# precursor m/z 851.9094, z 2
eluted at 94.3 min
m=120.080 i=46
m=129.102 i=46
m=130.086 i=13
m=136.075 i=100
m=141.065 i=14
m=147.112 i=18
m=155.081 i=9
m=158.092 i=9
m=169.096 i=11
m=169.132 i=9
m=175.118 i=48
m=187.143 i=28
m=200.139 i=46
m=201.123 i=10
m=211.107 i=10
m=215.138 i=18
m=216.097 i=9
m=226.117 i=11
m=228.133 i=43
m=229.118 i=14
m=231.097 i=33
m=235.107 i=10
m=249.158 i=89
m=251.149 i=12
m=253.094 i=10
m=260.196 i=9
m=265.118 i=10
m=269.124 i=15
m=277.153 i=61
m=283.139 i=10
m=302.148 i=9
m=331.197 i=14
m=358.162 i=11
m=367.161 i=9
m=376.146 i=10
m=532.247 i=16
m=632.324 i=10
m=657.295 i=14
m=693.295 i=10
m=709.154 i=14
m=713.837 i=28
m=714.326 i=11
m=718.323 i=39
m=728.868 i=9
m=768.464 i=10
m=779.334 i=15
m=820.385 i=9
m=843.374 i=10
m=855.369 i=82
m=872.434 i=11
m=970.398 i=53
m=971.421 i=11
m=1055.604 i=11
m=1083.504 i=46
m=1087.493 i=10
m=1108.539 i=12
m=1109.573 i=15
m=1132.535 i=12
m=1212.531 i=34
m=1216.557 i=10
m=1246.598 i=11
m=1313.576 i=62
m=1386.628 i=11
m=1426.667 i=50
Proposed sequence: YLLTEIDHWNNER
Probability: 99%
Modified residues: none | Chemical formula: C76H111N21O24 | Mass error: -4.0 ppm | Bonds covered: 9 of 12 | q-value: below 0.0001 | Protein: Inositol phosphatase domain-containing protein (MEDL_62838, A0A8S3V3Z9) | Position in protein: 91-103 | Neutral mass: 1701.804 Da
Annotation:
m=120.080 i=46 (?)
m=129.102 i=46 (?)
m=130.086 i=13 (?)
m=136.075 i=100 (immonium Y)
m=141.065 i=14 (?)
m=147.112 i=18 (?)
m=155.081 i=9 (?)
m=158.092 i=9 (y1-NH3)
m=169.096 i=11 (?)
m=169.132 i=9 (?)
m=175.118 i=48 (y1)
m=187.143 i=28 (internal LT-CO)
m=200.139 i=46 (?)
m=201.123 i=10 (internal ID-CO)
m=211.107 i=10 (?)
m=215.138 i=18 (internal LT)
m=216.097 i=9 (?)
m=226.117 i=11 (?)
m=228.133 i=43 (?)
m=229.118 i=14 (internal ID)
m=231.097 i=33 (internal TE)
m=235.107 i=10 (?)
m=249.158 i=89 (a2)
m=251.149 i=12 (?)
m=253.094 i=10 (internal DH)
m=260.196 i=9 (?)
m=265.118 i=10 (?)
m=269.124 i=15 (?)
m=277.153 i=61 (b2)
m=283.139 i=10 (?)
m=302.148 i=9 (?)
m=331.197 i=14 (?)
m=358.162 i=11 (internal EID)
m=367.161 i=9 (?)
m=376.146 i=10 (?)
m=532.247 i=16 (y4)
m=632.324 i=10 (?)
m=657.295 i=14 (y10++)
m=693.295 i=10 (?)
m=709.154 i=14 (?)
m=713.837 i=28 (y11++)
m=714.326 i=11 (?)
m=718.323 i=39 (y5)
m=728.868 i=9 (?)
m=768.464 i=10 (?)
m=779.334 i=15 (?)
m=820.385 i=9 (?)
m=843.374 i=10 (?)
m=855.369 i=82 (y6)
m=872.434 i=11 (?)
m=970.398 i=53 (y7)
m=971.421 i=11 (?)
m=1055.604 i=11 (?)
m=1083.504 i=46 (y8)
m=1087.493 i=10 (?)
m=1108.539 i=12 (?)
m=1109.573 i=15 (?)
m=1132.535 i=12 (?)
m=1212.531 i=34 (y9)
m=1216.557 i=10 (?)
m=1246.598 i=11 (?)
m=1313.576 i=62 (y10)
m=1386.628 i=11 (?)
m=1426.667 i=50 (y11)

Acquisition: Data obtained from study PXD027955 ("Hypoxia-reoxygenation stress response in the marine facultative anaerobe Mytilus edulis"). The specimen is from Mytilus edulis. Sample details: material: digestive gland mitochondria; extract: phosphoprotein enrichment; treatment: hypoxia-reoxygenation (10 min anoxia, 15 min reoxygenation). The enzyme used for digestion was trypsin. Spectra were acquired on Q Exactive.